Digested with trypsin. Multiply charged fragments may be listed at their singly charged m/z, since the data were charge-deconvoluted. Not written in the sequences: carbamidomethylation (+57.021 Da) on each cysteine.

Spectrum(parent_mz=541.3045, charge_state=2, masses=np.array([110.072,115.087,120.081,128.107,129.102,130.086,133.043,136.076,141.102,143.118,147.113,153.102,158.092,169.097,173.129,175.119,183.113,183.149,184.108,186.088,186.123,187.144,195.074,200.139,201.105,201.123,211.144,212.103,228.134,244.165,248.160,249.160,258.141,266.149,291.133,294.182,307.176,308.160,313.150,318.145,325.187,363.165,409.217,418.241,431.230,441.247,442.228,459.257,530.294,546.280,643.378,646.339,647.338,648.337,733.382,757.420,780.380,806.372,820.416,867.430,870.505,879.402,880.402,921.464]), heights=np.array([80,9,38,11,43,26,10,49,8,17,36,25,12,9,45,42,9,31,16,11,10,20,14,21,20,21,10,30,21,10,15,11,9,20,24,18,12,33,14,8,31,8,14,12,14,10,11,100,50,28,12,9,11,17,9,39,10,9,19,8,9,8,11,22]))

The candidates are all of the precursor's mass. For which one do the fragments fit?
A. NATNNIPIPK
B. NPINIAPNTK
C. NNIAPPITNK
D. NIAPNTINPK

B (NPINIAPNTK).

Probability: 99%
Explained peaks:
  147.113 y1
  248.160 y2
  459.257 y4
  530.294 y5
  643.378 y6
  757.420 y7
  870.505 y8
  212.103 b2
  325.187 b3
  129.102 y1-H2O
  130.086 y1-NH3
  441.247 y4-H2O
  442.228 y4-NH3
  195.074 b2-NH3
  307.176 b3-H2O
  308.160 b3-NH3
  184.108 a2
  313.150 int PNT